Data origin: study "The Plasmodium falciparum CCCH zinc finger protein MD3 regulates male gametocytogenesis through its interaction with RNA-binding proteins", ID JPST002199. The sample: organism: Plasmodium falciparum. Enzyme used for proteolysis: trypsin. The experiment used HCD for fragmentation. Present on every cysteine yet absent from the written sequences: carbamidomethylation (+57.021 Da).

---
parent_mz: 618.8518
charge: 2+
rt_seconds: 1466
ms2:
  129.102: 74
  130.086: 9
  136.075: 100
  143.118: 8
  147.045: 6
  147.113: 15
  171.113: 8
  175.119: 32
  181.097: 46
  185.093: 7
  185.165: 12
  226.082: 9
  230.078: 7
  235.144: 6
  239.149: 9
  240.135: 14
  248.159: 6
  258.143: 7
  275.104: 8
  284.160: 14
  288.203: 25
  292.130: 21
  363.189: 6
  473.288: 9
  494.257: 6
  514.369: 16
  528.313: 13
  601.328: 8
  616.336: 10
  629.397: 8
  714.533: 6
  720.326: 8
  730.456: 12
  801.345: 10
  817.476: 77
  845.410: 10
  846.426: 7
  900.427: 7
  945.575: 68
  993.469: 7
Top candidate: YQKSTDLLIR
Assignment confidence: 99%
Next best: -
Molecular formula: C55H93N15O17; Theoretical neutral mass: 1235.6874 Da; Error: +1.3 ppm; Neutral mass: 1235.689 Da; Stretches of unproven order: Y1-Q2
Matched peaks: 175.119 is y1+; 288.203 is y2+; 514.369 is y4+; 629.397 is y5+; 730.456 is y6+; 817.476 is y7+; 945.575 is y8+; 473.288 is y8++; 292.130 is b2+; 528.313 is y9-H2O++; 275.104 is b2-NH3+; 136.075 is immonium Y